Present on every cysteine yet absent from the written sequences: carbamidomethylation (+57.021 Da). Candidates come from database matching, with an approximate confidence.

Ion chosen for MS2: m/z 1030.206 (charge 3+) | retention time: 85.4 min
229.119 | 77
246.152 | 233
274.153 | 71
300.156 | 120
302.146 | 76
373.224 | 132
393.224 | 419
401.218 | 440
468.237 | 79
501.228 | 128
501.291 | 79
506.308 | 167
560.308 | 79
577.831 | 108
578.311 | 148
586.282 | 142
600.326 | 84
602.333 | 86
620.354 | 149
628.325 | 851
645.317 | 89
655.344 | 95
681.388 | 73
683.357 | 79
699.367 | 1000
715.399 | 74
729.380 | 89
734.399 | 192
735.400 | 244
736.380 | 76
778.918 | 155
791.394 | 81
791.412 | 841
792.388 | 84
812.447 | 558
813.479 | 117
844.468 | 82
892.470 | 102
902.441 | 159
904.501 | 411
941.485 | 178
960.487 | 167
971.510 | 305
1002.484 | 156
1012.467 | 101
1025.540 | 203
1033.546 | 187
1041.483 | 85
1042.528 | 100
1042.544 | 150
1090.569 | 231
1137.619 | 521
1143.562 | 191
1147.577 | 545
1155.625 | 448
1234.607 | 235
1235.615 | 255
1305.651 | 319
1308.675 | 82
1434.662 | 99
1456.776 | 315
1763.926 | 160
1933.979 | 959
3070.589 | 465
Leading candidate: APSSTAALLQ[+0.9840]TIPGFVVEASGGEIGNNLFAR - almost certain
Matched intensity: 62%
Bonds covered: 19 of 30
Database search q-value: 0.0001
Fragment assignments: b8 699.367, y19 1933.979, y7 791.412, b9 812.447, y11 1147.577, b12-H2O 1137.619, b12 1155.625, int. PGFV 401.218, y3 393.224, y8 904.501, y13 1305.651, b15 1456.776, y12 isotope 1235.615, y12 1234.607, y2 246.152, y10 1090.569, y6 734.399, y9 1033.546, b10 941.485, y4 506.308, b11 1042.544, y5 620.354, b7 586.282, int. VEA 300.156, int. VE 229.119

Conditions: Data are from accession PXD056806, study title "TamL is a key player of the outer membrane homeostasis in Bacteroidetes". The biological material was derived from Flavobacterium johnsoniae. Experimental condition: medium: CYE medium. Enzyme: trypsin. Data were collected on timsTOF Pro.